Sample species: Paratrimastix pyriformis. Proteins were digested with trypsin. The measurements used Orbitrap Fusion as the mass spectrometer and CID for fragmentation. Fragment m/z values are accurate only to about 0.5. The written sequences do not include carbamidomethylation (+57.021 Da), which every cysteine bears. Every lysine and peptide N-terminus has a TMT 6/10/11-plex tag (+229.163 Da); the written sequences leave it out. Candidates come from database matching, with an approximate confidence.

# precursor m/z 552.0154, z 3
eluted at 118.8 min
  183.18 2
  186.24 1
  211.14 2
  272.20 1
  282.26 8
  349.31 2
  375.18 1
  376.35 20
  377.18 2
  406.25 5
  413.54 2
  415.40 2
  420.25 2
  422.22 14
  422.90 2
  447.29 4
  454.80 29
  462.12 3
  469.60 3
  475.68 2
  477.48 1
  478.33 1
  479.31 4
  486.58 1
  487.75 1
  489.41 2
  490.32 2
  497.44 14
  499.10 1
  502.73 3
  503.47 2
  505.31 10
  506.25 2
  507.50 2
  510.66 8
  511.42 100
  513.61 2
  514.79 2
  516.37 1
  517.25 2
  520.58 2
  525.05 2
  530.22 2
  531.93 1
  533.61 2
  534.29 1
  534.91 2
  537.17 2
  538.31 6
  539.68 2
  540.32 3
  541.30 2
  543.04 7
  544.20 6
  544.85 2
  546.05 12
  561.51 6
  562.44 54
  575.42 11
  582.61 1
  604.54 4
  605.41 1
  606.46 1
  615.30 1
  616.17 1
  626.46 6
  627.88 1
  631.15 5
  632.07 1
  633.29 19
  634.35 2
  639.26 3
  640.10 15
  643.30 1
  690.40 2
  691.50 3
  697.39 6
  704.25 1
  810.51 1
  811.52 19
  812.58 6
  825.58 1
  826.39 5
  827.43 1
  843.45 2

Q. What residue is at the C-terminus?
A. K, that is, lysine.

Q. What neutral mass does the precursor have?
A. 1653.024 Da. Working: subtract the proton mass 1.00728 from the m/z, then multiply by 3.

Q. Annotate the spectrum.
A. {"376.35": "y1", "377.18": "y1+i", "406.25": "b6^2", "422.22": "y6^2", "454.80": "b7^2", "479.31": "y7^2", "505.31": "y2", "506.25": "y2+i", "511.42": "b8^2", "546.05": "precursor-H2O^3", "562.44": "y3", "575.42": "b10^2", "626.46": "b4", "633.29": "y4", "634.35": "y4+i", "640.10": "b11^2", "697.39": "b5", "811.52": "b6", "812.58": "b6+i"}

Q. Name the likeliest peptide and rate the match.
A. IAVIANPLAGEK (confidence 99%)